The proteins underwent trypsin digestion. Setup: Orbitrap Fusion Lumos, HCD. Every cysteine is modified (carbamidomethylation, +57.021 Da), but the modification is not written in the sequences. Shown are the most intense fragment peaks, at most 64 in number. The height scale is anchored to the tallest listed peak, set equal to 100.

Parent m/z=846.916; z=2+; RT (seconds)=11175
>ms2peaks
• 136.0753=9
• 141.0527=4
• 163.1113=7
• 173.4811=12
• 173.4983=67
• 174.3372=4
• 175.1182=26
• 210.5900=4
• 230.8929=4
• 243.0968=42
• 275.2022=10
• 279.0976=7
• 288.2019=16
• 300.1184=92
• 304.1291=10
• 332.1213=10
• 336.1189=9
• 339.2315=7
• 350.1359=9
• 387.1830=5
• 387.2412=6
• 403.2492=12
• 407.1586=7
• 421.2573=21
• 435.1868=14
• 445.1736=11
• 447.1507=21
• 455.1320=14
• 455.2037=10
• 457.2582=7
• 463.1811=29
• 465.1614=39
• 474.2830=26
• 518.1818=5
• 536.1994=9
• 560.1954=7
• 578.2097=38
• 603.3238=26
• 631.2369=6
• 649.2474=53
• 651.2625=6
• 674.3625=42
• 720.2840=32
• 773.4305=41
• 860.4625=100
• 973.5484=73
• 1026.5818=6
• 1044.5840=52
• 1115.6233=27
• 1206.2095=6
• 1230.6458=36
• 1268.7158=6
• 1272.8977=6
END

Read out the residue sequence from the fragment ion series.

The neutral mass calculated from the precursor m/z 846.916 and charge 2+ is 1691.817 Da.

y ions, from the C-terminus, starting at water plus a proton (19.018):
y1 175.1182: +156.1004 = R
y2 288.2019: +113.0837 = L/I
y3 474.2830: +186.0811 = W
y4 603.3238: +129.0408 = E
y5 674.3625: +71.0387 = A
y6 773.4305: +99.0680 = V
y7 860.4625: +87.0320 = S
y8 973.5484: +113.0859 = L/I
y9 1044.5840: +71.0356 = A
y10 1115.6233: +71.0393 = A
y11 1230.6458: +115.0225 = D
Mass difference, last y ion to MH+: 462.18 = an unresolved gap

For the b series, read from the N-terminus and start from a proton (1.007):
b2 243.0968: +242.0895 = perhaps N + Q (order unknown)
b3 300.1184: +57.0216 = G
b4 463.1811: +163.0627 = Y
b5 578.2097: +115.0286 = D
b6 649.2474: +71.0377 = A
b7 720.2840: +71.0366 = A

Combined: <gap 242.0895>GYDAALSVAEWLR. These steps give only the mass of each gap. Read L as L or I.

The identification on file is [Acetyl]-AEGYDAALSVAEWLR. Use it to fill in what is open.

The gap of 242.0895 is [Acetyl]-AE, calculated 242.090.
The peptide's calculated mass is 1691.816 Da.

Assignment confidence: 0.99
Explained peaks: 136.08 imm(Y), 175.12 y1, 243.10 b2, 279.10 int. YD, 288.20 y2, 300.12 b3, 332.12 int. EGY-H2O, 336.12 int. GYD, 350.14 int. EGY, 407.16 int. GYDA, 435.19 a4, 445.17 b4-H2O, 457.26 y3-NH3, 463.18 b4, 465.16 int. EGYD, 474.28 y3, 560.20 b5-H2O, 578.21 b5, 603.32 y4, 631.24 b6-H2O, 649.25 b6, 674.36 y5, 720.28 b7, 773.43 y6, 860.46 y7, 973.55 y8, 1026.58 y9-H2O, 1044.58 y9, 1115.62 y10, 1230.65 y11